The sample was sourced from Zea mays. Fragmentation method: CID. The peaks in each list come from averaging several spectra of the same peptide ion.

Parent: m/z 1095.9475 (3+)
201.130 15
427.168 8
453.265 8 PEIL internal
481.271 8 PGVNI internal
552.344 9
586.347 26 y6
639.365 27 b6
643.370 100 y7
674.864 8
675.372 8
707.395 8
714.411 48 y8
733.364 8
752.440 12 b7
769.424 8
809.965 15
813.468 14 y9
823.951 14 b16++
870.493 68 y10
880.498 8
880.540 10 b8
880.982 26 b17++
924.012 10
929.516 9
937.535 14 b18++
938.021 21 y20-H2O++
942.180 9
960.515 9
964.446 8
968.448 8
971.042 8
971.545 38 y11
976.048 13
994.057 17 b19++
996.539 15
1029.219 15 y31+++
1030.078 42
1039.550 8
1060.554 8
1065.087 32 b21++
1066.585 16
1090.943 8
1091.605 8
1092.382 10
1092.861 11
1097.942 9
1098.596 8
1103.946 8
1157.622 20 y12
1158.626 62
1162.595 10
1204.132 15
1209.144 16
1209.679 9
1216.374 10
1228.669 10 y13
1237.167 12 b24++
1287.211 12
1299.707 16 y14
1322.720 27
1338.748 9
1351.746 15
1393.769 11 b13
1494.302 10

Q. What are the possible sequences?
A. TVVPEILKPDMIGPGVNILAAWTGVAGPTGLAK, 99%